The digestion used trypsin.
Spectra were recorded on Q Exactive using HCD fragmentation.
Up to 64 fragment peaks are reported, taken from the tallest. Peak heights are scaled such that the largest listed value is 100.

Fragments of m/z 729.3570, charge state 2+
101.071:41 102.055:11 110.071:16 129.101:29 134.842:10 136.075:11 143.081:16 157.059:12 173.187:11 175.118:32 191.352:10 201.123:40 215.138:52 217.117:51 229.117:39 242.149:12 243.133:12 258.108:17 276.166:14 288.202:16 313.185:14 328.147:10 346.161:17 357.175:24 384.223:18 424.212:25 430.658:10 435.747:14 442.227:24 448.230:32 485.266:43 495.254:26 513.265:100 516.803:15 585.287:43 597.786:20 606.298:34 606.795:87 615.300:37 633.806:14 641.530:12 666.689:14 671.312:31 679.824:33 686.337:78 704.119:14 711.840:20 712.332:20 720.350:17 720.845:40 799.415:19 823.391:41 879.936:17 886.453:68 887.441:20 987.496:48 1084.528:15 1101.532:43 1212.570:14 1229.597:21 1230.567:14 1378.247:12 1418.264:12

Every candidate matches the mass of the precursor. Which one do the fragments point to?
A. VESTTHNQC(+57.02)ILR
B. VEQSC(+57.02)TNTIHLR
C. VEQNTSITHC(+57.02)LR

Answer: C, VEQNTSITHC(+57.02)LR. The b and y ion matches total 6 for A, 8 for B and 14 for C.

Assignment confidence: almost certain
Labelled peaks:
* 175.12 = y1
* 288.20 = y2
* 448.23 = y3
* 585.29 = y4
* 686.34 = y5
* 799.42 = y6
* 886.45 = y7
* 987.50 = y8
* 1101.53 = y9
* 1229.60 = y10
* 615.30 = y10^2+
* 679.82 = y11^2+
* 229.12 = b2
* 357.18 = b3
* 1212.57 = y10-NH3
* 606.30 = y10-H2O^2+
* 606.80 = y10-NH3^2+
* 671.31 = y11-NH3^2+
* 201.12 = a2
* 720.35 = precursor-H2O^2+
* 720.85 = precursor-NH3^2+
* 215.14 = int. IT
* 258.11 = int. EQ
* 101.07 = immonium Q
* 102.06 = immonium E
* 110.07 = immonium H